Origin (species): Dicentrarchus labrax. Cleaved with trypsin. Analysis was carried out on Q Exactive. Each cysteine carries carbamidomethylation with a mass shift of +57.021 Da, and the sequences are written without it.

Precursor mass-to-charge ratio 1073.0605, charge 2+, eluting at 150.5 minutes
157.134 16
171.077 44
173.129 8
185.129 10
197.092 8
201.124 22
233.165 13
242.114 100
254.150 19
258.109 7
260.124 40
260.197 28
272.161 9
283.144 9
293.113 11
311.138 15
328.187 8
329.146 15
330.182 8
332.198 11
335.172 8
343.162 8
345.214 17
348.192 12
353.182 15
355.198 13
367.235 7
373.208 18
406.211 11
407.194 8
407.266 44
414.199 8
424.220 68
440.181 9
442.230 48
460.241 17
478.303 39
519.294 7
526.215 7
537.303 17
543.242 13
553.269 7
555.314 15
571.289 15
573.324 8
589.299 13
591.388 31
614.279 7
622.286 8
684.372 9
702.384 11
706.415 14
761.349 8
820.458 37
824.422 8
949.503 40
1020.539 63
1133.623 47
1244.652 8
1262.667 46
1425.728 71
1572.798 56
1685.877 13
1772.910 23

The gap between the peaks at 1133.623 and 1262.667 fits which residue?
The peaks are 129.044 apart, matching glutamate (E) with residue mass 129.043.

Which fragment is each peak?
157.134 is internal AI-CO; 171.077 is b2-H2O; 173.129 is internal IS-CO; 185.129 is internal AI; 201.124 is internal IS; 242.114 is b3-H2O; 254.150 is internal AIS-H2O; 260.124 is b3; 260.197 is y2; 272.161 is internal AIS; 283.144 is internal FY-CO; 293.113 is internal YE; 311.138 is internal FY; 330.182 is internal SLF-H2O; 332.198 is internal LAF; 343.162 is internal NDL; 345.214 is a4; 348.192 is internal SLF; 355.198 is b4-H2O; 373.208 is b4; 407.266 is y3; 414.199 is internal NDLA; 440.181 is internal FYE; 442.230 is b5-H2O; 460.241 is b5; 478.303 is y4; 553.269 is internal LFYE; 555.314 is b6-H2O; 573.324 is b6; 591.388 is y5; 702.384 is b7-H2O; 706.415 is y6; 820.458 is y7; 949.503 is y8; 1020.539 is y9; 1133.623 is y10; 1244.652 is y11-H2O; 1262.667 is y11; 1425.728 is y12; 1572.798 is y13; 1685.877 is y14; 1772.910 is y15

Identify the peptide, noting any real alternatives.
STAISLFYELAENDLAFIK
Confidence in the match: high

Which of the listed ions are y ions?
y2, y3, y4, y5, y6, y7, y8, y9, y10, y11, y12, y13, y14 and y15.

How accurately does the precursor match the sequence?
The calculated m/z comes out at 1073.0593, for an error of +1.1 ppm.